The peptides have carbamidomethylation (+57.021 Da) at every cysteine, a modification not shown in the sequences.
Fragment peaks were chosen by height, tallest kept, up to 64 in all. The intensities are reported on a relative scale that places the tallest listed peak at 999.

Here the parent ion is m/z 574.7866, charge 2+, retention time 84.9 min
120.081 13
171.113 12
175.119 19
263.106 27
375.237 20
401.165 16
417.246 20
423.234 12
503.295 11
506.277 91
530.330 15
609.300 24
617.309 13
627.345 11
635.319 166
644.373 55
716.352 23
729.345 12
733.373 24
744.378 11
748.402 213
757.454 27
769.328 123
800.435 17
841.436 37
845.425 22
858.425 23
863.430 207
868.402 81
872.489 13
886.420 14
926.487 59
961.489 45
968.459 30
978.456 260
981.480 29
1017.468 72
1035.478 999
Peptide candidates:
- IGDDLEMSIR (firm)
Modifications: none; Precursor error: +3.8 ppm; Matched intensity: 74%; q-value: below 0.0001; Protein match: DnaJ protein, putative (BN1205_076080, B6KB69); Stretches of unproven order: S8-I9
What each peak is: y9 at 1035.478, y8 at 978.456, y6 at 748.402, y7 at 863.430, y5 at 635.319, y4 at 506.277, y9-H2O at 1017.468, y7-H2O at 845.425, y3 at 375.237, y1 at 175.119, b4 at 401.165, y5-H2O at 617.309, b2 at 171.113
Likely co-fragmented peptide: KLSHVCGADLNILER/3 at m/z 575.64, with y3 at 417.246, y4 at 530.330, y5 at 644.373, y6 at 757.454, y7 at 872.489, b9 at 968.459

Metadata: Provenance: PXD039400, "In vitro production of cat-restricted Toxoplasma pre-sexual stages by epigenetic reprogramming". Organisms in this study: Homo sapiens and Toxoplasma gondii RH. The study tests whether the transcription factors AP2XII-1 and AP2XI-2 repress merozoite genes in Toxoplasma tachyzoites. Human fibroblasts were infected with an RH strain in which both factors carry auxin-inducible degrons. The cells were treated with indole-3-acetic acid for 24, 32 or 48 h or mock-treated, and whole-proteome changes were measured in three biological replicates per condition. The sample: strain: RH AP2XII-1 mAID / AP2XI-2 mAID; material: infected human foreskin fibroblast cells; genotype: AP2XII-1 and AP2XI-2 conditional double knockdown (auxin-inducible degron); treatment: indole-3-acetic acid (AP2 depletion); time: 48 h; medium: DMEM with 10% fetal bovine serum. The sample was digested using trypsin. MS instrument: Q Exactive HF.